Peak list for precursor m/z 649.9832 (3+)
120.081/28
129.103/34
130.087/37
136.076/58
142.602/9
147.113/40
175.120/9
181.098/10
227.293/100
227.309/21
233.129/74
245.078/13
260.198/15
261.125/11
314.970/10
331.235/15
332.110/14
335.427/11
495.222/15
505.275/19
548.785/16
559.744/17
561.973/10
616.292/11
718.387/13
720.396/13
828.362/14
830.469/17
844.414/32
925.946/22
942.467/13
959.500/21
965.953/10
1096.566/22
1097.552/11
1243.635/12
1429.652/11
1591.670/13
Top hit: PYSDELFHELQEEAIK
Confidence: almost certain, 99%
Modified residues: none
Formula: C88H130N20O30
Theoretical neutral mass: 1946.9262 Da
Mass error: +0.8 ppm
Matched intensity: 64%
Bond coverage: 10 of 15
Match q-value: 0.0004
Precursor neutral mass: 1946.928 Da
Assigned peaks:
120.081  F immonium
129.103  y1-H2O
130.087  y1-NH3
136.076  Y immonium
147.113  y1
233.129  a2
245.078  int DE
260.198  y2
261.125  b2
331.235  y3
332.110  int SDE
495.222  b8++
548.785  y9++
559.744  b9++
616.292  b10++
830.469  y7
844.414  y14++
925.946  y15++
959.500  y8
1096.566  y9
1243.635  y10

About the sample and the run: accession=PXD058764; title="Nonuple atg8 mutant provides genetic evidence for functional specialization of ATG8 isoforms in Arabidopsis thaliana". In terms of species, the sample is from Arabidopsis thaliana. Experimental condition: strain: Col-0; material: seedlings, 7-day-old; extract: streptavidin pull-down of biotinylated proteins, on-bead trypsin digest. Proteins were digested with trypsin. Data were collected with HCD fragmentation on Orbitrap Exploris 480.